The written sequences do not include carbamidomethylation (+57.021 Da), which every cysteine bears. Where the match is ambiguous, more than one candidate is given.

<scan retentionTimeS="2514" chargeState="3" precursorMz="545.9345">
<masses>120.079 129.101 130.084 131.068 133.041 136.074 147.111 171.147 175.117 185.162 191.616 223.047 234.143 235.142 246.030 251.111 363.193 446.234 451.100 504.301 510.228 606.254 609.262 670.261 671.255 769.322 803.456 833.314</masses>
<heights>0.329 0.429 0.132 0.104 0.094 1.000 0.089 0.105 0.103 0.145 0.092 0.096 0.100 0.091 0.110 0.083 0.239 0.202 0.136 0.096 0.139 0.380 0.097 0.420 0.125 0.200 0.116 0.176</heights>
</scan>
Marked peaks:
175.117 → y1 +R
363.193 → y3 +ST
510.228 → y4 +M[+15.9949]
670.261 → y5 +C
833.314 → y6 +Y
803.456 → b7
446.234 → y4-CH4SO
769.322 → y6-CH4SO
133.041 → imm. C(cam)
136.074 → imm. Y
Suggested sequence: LKVYEGLYCM[+15.9949]STR
Probability correct: 0.90
PTMs: oxidation on M10; Intensity explained: 50%; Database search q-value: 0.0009; Source protein: 26S proteasome non-ATPase regulatory subunit 6 homolog (RPN7, Q93Y35); Organism: Arabidopsis thaliana; Precursor neutral mass: 1634.782 Da

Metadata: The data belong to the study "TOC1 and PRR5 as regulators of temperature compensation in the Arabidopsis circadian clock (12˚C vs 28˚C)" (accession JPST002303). Species: Arabidopsis thaliana. Proteins were cut into peptides with trypsin. MS2 spectra: HCD, acquired on Orbitrap Exploris 480.